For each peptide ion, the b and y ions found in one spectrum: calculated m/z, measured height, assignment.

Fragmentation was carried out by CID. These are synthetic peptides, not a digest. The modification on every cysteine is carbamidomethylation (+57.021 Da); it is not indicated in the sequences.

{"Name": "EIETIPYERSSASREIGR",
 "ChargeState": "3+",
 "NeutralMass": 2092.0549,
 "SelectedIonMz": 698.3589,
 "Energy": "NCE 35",
 "mz": [232.140, 243.134, 315.688, 345.224, 359.204, 372.177, 438.238, 474.267, 481.754, 559.805, 566.288, 586.308, 624.326, 630.368, 653.320, 683.361, 688.838, 705.858, 754.384, 788.437, 810.405, 810.926, 846.424, 861.450, 874.926, 925.971, 931.468, 959.979, 962.501, 975.467, 982.513, 1118.603, 1131.568, 1376.669],
 "relInt": [2, 7, 3, 28, 3, 2, 11, 13, 29, 45, 4, 14, 11, 7, 4, 11, 84, 1, 100, 5, 8, 18, 4, 18, 10, 40, 7, 25, 3, 1, 3, 2, 1, 1],
 "ion": ["y2+", "b2+", "y5++", "y3+", "y6++", "b3+", "y8++", "y4+", "y9++", "y10++", "b9++", "b5+", "y11++", "y5+", "b11++", "b6+", "b12++", "y12++", "y13++", "y7+", "b14++", "y14++", "b7+", "y15++", "b15++", "y16++", "b16++", "b17++", "y9+", "b8+", "y17++", "y10+", "b9+", "b12+"]}

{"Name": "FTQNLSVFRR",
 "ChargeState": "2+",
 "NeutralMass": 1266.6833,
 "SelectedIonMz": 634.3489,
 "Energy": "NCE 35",
 "mz": [249.123, 331.220, 332.698, 377.182, 389.240, 446.262, 478.288, 491.225, 510.291, 547.293, 560.815, 577.357, 604.309, 664.389, 691.341, 777.473, 790.409, 891.516, 937.478, 1019.574, 1093.579, 1120.622],
 "relInt": [9, 6, 3, 7, 9, 25, 16, 23, 33, 6, 65, 21, 68, 35, 7, 14, 5, 13, 2, 5, 100, 4],
 "ion": ["b2+", "y2+", "y5++", "b3+", "y6++", "y7++", "y3+", "b4+", "y8++", "b9++", "y9++", "y4+", "b5+", "y5+", "b6+", "y6+", "b7+", "y7+", "b8+", "y8+", "b9+", "y9+"]}

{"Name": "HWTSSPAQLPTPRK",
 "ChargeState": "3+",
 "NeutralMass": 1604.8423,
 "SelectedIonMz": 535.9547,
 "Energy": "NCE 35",
 "mz": [152.111, 213.100, 251.161, 256.616, 299.687, 300.132, 303.214, 324.146, 348.659, 356.229, 384.177, 400.267, 420.259, 425.193, 448.206, 501.314, 504.749, 512.225, 547.819, 553.275, 591.336, 598.367, 599.257, 603.799, 641.859, 696.310, 711.451, 730.376, 734.899, 767.347, 839.510, 895.406, 910.547, 1007.600, 1008.490, 1094.632, 1181.664, 1206.590],
 "relInt": [1, 1, 1, 1, 12, 12, 1, 19, 8, 6, 14, 7, 3, 2, 16, 4, 16, 2, 2, 1, 8, 100, 48, 1, 63, 1, 13, 2, 53, 7, 3, 27, 1, 1, 8, 1, 1, 1],
 "ion": ["y2++", "b3++", "y4++", "b4++", "y5++", "b5++", "y2+", "b2+", "b6++", "y6++", "b7++", "y3+", "y7++", "b3+", "b8++", "y4+", "b9++", "b4+", "y10++", "b10++", "y11++", "y5+", "b5+", "b11++", "y12++", "b6+", "y6+", "b13++", "y13++", "b7+", "y7+", "b8+", "y8+", "y9+", "b9+", "y10+", "y11+", "b11+"]}

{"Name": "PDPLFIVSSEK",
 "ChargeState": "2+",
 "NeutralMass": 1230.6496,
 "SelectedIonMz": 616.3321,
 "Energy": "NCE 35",
 "mz": [213.087, 276.155, 310.140, 363.187, 405.224, 423.224, 450.219, 510.292, 549.288, 567.806, 570.292, 662.372, 683.376, 782.445, 809.440, 869.477, 922.524, 956.509, 1019.577, 1085.551, 1134.604],
 "relInt": [21, 1, 2, 4, 1, 6, 12, 88, 13, 6, 12, 18, 8, 7, 29, 3, 4, 1, 100, 1, 5],
 "ion": ["b2+", "y2+", "b3+", "y3+", "y7++", "b4+", "y4+", "y9++", "y5+", "y10++", "b5+", "y6+", "b6+", "b7+", "y7+", "b8+", "y8+", "b9+", "y9+", "b10+", "y10+"]}

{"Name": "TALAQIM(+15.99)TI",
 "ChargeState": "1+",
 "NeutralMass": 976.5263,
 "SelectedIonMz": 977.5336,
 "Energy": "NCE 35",
 "mz": [286.176, 357.213, 380.185, 485.272, 493.269, 598.356, 621.328, 692.365, 745.391, 805.449, 846.439, 876.486],
 "relInt": [3, 6, 7, 27, 27, 100, 24, 33, 73, 46, 99, 1],
 "ion": ["b3+", "b4+", "y3+", "b5+", "y4+", "b6+", "y5+", "y6+", "b7+", "y7+", "b8+", "y8+"]}

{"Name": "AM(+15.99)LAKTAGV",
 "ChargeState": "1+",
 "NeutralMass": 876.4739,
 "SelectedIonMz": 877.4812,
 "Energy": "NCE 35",
 "mz": [332.164, 403.201, 475.287, 531.296, 546.325, 632.344, 659.409, 703.381, 760.402, 806.444],
 "relInt": [20, 44, 24, 21, 15, 50, 27, 100, 44, 2],
 "ion": ["b3+", "b4+", "y5+", "b5+", "y6+", "b6+", "y7+", "b7+", "b8+", "y8+"]}

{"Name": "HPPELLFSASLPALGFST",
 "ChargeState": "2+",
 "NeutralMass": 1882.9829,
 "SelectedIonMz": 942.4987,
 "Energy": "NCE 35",
 "mz": [354.166, 411.187, 461.214, 524.271, 540.280, 574.298, 595.309, 645.348, 680.867, 687.382, 692.361, 737.409, 765.919, 805.445, 834.451, 839.454, 882.970, 892.477, 921.483, 963.515, 992.520, 1050.547, 1079.552, 1192.636, 1197.615, 1289.689, 1310.699, 1360.726, 1423.783, 1473.810, 1530.832, 1649.879, 1677.900],
 "relInt": [1, 2, 1, 6, 1, 2, 1, 1, 2, 5, 100, 4, 6, 9, 11, 26, 10, 7, 4, 2, 10, 7, 10, 90, 3, 1, 1, 9, 1, 15, 4, 1, 1],
 "ion": ["y3+", "y4+", "b4+", "y5+", "b10++", "b5+", "y6+", "b12++", "b13++", "b6+", "y7+", "b14++", "b15++", "y8+", "b7+", "b16++", "b17++", "y9+", "b8+", "y10+", "b9+", "y11+", "b10+", "b11+", "y12+", "b12+", "y13+", "b13+", "y14+", "b14+", "b15+", "y16+", "b16+"]}